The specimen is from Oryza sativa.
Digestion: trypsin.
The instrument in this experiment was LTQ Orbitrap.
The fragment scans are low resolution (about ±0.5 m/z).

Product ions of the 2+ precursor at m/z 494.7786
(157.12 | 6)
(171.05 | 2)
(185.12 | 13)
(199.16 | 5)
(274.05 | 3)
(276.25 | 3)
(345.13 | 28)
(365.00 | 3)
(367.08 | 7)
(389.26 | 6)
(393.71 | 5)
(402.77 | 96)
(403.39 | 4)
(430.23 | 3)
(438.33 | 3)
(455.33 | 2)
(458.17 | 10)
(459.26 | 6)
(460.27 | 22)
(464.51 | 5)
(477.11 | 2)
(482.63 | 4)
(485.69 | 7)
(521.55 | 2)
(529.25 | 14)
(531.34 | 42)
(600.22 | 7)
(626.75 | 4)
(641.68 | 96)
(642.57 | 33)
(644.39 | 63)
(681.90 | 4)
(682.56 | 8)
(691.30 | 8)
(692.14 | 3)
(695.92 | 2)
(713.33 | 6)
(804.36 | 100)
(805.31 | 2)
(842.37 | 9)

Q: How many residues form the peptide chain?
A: 9 residues in total.

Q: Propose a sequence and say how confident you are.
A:
#1 ALC[Carbamidomethyl]IAALEK (high, 99%)

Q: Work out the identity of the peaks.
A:
y2	276.25
y3	389.26
y4	460.27
y5	531.34
y6	644.39
y7	804.36
y7^2	402.77
b2	185.12
b3	345.13
b4	458.17
b5	529.25
b6	600.22
b7	713.33
b8	842.37
a2	157.12
a4	430.23
y7 iso1	805.31

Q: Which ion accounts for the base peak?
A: m/z 804.36 is assigned as y7, that is, the last 7 residues (CIAALEK), charge 1+.

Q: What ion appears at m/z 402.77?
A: The signal at m/z 402.77 corresponds to y7^2, namely the last 7 residues (CIAALEK), charge 2+.